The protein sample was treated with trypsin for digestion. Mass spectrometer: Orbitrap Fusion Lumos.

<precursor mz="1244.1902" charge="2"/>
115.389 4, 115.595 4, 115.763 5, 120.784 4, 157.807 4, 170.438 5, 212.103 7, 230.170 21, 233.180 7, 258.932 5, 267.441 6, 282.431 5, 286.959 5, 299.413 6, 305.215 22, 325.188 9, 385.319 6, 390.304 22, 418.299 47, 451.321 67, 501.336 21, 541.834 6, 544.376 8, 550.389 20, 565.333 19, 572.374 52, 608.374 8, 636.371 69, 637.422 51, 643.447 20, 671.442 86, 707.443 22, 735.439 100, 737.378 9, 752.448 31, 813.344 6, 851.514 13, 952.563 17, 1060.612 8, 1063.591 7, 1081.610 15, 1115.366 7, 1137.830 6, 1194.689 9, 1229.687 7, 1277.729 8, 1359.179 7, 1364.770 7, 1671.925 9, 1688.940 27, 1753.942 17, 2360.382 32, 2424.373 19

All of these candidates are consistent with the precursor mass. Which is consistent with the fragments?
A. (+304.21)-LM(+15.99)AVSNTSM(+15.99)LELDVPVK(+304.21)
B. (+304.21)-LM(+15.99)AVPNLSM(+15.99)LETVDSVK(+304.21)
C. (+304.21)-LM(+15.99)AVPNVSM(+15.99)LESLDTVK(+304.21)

Candidate B, (+304.21)-LM(+15.99)AVPNLSM(+15.99)LETVDSVK(+304.21).

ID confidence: near certain
Ion assignments:
- 212.103: int PN
- 305.215: cleaved tag
- 325.188: int PNL
- 390.304: a1
- 418.299: b1
- 451.321: y1
- 501.336: b2-CH4SO
- 550.389: y2
- 565.333: b2
- 572.374: b3-CH4SO
- 608.374: a3
- 636.371: b3
- 637.422: y3
- 671.442: b4-CH4SO
- 707.443: a4
- 735.439: b4
- 752.448: y4
- 851.514: y5
- 952.563: y6
- 1063.591: y7-H2O
- 1081.610: y7
- 1194.689: y8
- 1229.687: b9-CH4SO
- 1277.729: y9-CH4SO
- 1671.925: b13-CH4SO
- 1688.940: y13-CH4SO